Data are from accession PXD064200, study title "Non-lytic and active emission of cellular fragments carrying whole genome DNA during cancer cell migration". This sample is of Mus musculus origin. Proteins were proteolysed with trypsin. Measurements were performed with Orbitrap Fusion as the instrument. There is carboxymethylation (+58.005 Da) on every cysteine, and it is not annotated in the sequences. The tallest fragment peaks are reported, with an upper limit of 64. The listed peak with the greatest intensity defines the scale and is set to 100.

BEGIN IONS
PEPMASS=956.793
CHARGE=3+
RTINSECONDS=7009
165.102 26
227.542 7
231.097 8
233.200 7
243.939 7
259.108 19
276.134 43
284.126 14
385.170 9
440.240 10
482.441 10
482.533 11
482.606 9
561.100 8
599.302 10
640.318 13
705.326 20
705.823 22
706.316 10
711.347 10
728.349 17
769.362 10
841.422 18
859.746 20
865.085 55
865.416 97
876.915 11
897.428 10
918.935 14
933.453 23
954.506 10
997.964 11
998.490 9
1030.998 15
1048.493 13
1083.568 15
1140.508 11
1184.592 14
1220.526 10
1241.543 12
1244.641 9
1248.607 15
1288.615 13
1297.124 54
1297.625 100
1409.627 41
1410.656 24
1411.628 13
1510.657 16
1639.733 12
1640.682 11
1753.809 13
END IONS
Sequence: FQPGETLTEILETPATNEQEAEHQR (99%)
Elemental formula: C122H190N34O46
Cleavages seen: 14 of 24
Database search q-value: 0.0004
Protein: Ras GTPase-activating-like protein IQGAP1 (Iqgap1, Q9JKF1)
Fragment assignments:
b2-NH3 259.108
b2 276.134
int. PGE 284.126
int. PGET 385.170
y3 440.240
int. PGETLT 599.302
y5 640.318
y12(2+) 705.326
y12(2+)+i 705.823
y6 769.362
y23(3+) 865.085
y23(3+)+i 865.416
y15(2+) 876.915
y7 897.428
y16(2+) 933.453
y17(2+) 997.964
y18(2+) 1048.493
y9 1140.508
y10 1241.543
y22(2+) 1248.607
y23-NH3(2+) 1288.615
y23(2+) 1297.124
y23(2+)+i 1297.625
y12 1409.627
y14 1639.733